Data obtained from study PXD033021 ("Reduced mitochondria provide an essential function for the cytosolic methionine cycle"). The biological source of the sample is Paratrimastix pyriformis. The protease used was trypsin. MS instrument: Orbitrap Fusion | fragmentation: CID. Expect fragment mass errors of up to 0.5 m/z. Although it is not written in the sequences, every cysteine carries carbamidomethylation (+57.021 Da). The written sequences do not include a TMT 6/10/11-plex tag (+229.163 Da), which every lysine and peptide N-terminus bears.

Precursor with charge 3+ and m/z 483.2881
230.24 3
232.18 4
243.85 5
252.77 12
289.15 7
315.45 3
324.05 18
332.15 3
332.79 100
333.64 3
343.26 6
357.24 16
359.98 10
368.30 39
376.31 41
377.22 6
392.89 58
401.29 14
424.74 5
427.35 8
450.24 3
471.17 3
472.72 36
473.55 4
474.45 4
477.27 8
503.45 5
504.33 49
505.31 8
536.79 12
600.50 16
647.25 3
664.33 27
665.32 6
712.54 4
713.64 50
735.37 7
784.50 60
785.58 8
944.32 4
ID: LAWLACQK
Reliability: 99%
Alternatives: none
PTMs: only the fixed ones; Theoretical neutral mass: 1446.8423 Da; Matched intensity: 78%; Cleavages seen: 6 of 7; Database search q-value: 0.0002; Protein match: Succinylglutamate desuccinylase / Aspartoacylase family protein (PAPYR_6486, A0ABQ8UKW6); Observed mass: 1446.842 Da; Residues whose order the peaks leave open: A2-W3
What each peak is:
* 252.77 = y2(2+)
* 332.79 = y3(2+)
* 343.26 = b1
* 357.24 = b4(2+)
* 359.98 = y4-NH3(2+)
* 368.30 = y4(2+)
* 376.31 = y1
* 377.22 = y1 13C
* 392.89 = b5(2+)
* 424.74 = y5(2+)
* 472.72 = b6(2+)
* 477.27 = precursor-H2O(3+)
* 504.33 = y2
* 505.31 = y2 13C
* 536.79 = b7(2+)
* 600.50 = b3
* 647.25 = y3-NH3
* 664.33 = y3
* 665.32 = y3 13C
* 735.37 = y4
* 784.50 = b5
* 785.58 = b5 13C